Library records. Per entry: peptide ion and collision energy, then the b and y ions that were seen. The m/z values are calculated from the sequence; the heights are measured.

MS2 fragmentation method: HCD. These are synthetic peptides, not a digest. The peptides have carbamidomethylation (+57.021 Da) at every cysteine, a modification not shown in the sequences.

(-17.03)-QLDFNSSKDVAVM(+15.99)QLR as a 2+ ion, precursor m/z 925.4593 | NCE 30
175.119[490][y1]  225.123[130][b2]
288.203[180][y2]  340.150[440][b3]
416.262[320][y3]  487.219[440][b4]
538.300[110][y9(2+)]  563.297[480][y4]
581.816[100][y10(2+)]  601.262[330][b5]
625.332[300][y11(2+)]  662.365[430][y5]
682.354[410][y12(2+)]  688.294[480][b6]
733.403[959][y6]  755.888[829][y13(2+)]
813.401[200][y14(2+)]  832.471[529][y7]
903.421[100][b8]  947.498[999][y8]
1018.448[599][b9]  1075.593[400][y9]
1117.516[290][b10]  1162.625[390][y10]
1188.553[130][b11]  1249.657[370][y11]
1287.622[90][b12]  1363.700[150][y12]

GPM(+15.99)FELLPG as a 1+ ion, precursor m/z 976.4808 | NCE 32
155.081[50][b2]  173.092[100][y2]
286.176[40][y3]  302.117[490][b3]
449.185[360][b4]  578.228[589][b5]
675.371[60][y6]  691.312[999][b6]
804.396[529][b7]

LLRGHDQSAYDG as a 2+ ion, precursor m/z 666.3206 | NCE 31
191.066[110][y2]  346.696[60][b6(2+)]
354.130[190][y3]  383.277[100][b3]
410.725[370][b7(2+)]  454.241[699][b8(2+)]
489.759[999][b9(2+)]  571.291[350][b10(2+)]
577.357[150][b5]  628.805[769][b11(2+)]
692.384[350][b6]  820.442[210][b7]
907.474[100][b8]  978.512[420][b9]
1141.575[50][b10]

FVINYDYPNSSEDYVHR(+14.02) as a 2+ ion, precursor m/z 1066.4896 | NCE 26
189.135[30][y1]  247.144[140][b2]
326.194[40][y2]  360.228[40][b3]
474.271[30][b4]  588.325[50][y4]
609.281[40][y10(2+)]  637.334[70][b5]
690.813[50][y11(2+)]  752.361[140][b6]
829.858[40][y13(2+)]  886.879[170][y14(2+)]
915.425[110][b7]  919.427[40][y7]
943.421[250][y15(2+)]  992.955[20][y16(2+)]
1120.502[20][y9]  1217.555[999][y10]
1380.618[240][y11]  1495.645[160][y12]
1658.708[50][y13]  1772.751[50][y14]

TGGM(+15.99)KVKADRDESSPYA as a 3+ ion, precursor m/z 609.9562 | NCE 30
159.076[50][b2]  216.098[10][b3]
253.118[60][y2]  350.171[160][y3]
363.133[20][b4]  588.296[20][b11(2+)]
590.297[20][b6]  652.817[20][b12(2+)]
696.333[50][b13(2+)]  739.849[999][b14(2+)]
788.375[50][b15(2+)]  869.907[180][b16(2+)]

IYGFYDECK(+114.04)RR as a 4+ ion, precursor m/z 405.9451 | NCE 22
277.155[70][b2]  326.491[10][y6(3+)]
334.176[130][b3]  367.198[80][y4(2+)]
380.845[50][y7(3+)]  429.868[40][y8(3+)]
431.719[290][y5(2+)]  448.875[20][y9(3+)]
481.245[100][b4]  489.233[999][y6(2+)]
503.230[200][y10(3+)]  570.764[649][y7(2+)]
644.308[230][b5]  672.809[360][y9(2+)]

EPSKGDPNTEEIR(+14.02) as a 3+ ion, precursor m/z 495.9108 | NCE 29
189.135[320][y1]  216.134[210][y3(2+)]
227.103[20][b2]  302.219[529][y2]
331.179[100][y5(2+)]  431.261[999][y3]
436.727[220][y7(2+)]  560.304[729][y4]
614.278[20][b6]  630.315[80][y11(2+)]
661.352[639][y5]  678.841[20][y12(2+)]
775.394[120][y6]  872.447[40][y7]
1044.496[10][y9]

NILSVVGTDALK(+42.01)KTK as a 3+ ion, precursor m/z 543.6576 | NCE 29
147.113[50][y1]  228.134[260][b2]
248.160[40][y2]  341.218[60][b3]
365.745[20][y6(2+)]  376.255[40][y3]
423.258[20][y7(2+)]  473.782[20][y8(2+)]
502.293[140][y9(2+)]  546.361[50][y4]
551.827[360][y10(2+)]  601.361[170][y11(2+)]
644.877[500][y12(2+)]  659.445[30][y5]
701.419[999][y13(2+)]  730.482[60][y6]
845.509[70][y7]  946.557[70][y8]
1003.578[330][y9]  1102.647[150][y10]
1201.715[20][y11]

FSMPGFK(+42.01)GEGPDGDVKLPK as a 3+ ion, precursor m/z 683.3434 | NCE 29
147.113[60][y1]  235.108[170][b2]
244.166[220][y2]  292.710[20][y5(2+)]
357.250[60][y3]  378.734[30][y7(2+)]
484.774[60][y9(2+)]  485.345[20][y4]
513.285[100][y10(2+)]  584.413[60][y5]
606.317[50][y12(2+)]  691.370[50][y13(2+)]
756.461[60][y7]  764.904[20][y14(2+)]
793.415[70][y15(2+)]  841.941[999][y16(2+)]
871.488[30][y8]  907.461[120][y17(2+)]
950.977[60][y18(2+)]  951.459[40][b18(2+)]
968.541[60][y9]  1025.563[60][y10]
1154.605[20][y11]  1211.627[50][y12]

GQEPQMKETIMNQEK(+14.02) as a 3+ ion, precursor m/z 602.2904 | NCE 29
186.087[420][b2]  315.130[100][b3]
532.273[70][y4]  567.795[40][y9(2+)]
633.315[50][y10(2+)]  663.313[150][y5]
697.344[50][y11(2+)]  745.871[999][y12(2+)]
776.397[40][y6]  810.392[370][y13(2+)]
877.445[20][y7]  1006.487[60][y8]
1029.467[20][b9]  1134.582[20][y9]
1265.623[20][y10]

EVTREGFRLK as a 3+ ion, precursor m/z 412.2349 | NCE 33
147.113[110][y1]  260.197[40][y2]
282.187[20][y4(2+)]  310.698[50][y5(2+)]
416.298[100][y3]  453.269[230][y7(2+)]
486.267[140][b4]  488.254[90][b8(2+)]
503.793[999][y8(2+)]  544.796[290][b9(2+)]
553.327[250][y9(2+)]  563.366[100][y4]
620.388[180][y5]  749.430[120][y6]

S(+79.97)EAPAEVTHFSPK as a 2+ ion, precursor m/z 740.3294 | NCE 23
244.166[90][y2]  297.048[110][b2]
331.198[50][y3]  368.085[230][b3]
478.266[30][y4]  536.175[10][b5]
556.790[999][y10(2+)]  592.309[290][y11(2+)]
615.325[40][y5]  656.830[60][y12(2+)]
665.218[10][b6]  716.373[100][y6]
764.286[20][b7]  815.441[70][y7]
944.484[50][y8]  1002.393[20][b9]
1015.521[40][y9]  1112.573[440][y10]
1149.461[20][b10]  1236.493[30][b11]

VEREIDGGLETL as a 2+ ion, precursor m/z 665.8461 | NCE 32
132.102[250][y1]  229.118[40][b2]
233.150[659][y2]  362.192[20][y3]
385.219[30][b3]  428.712[40][b8(2+)]
485.254[20][b9(2+)]  514.262[80][b4]
600.299[80][b11(2+)]  627.346[130][b5]
742.373[450][b6]  799.394[70][b7]
856.416[809][b8]  969.500[759][b9]
1098.543[999][b10]  1102.574[30][y10]
1199.590[70][b11]

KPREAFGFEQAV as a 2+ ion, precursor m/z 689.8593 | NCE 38
118.086[320][y1]  189.123[230][y2]
226.155[30][b2]  317.182[30][y3]
382.256[50][b3]  393.716[130][b7(2+)]
467.251[370][b8(2+)]  511.299[60][b4]
531.772[350][b9(2+)]  582.336[140][b5]
595.801[180][b10(2+)]  631.320[40][b11(2+)]
729.404[190][b6]  786.426[549][b7]
933.494[559][b8]  1062.537[999][b9]
1190.595[100][b10]  1250.616[110][y11]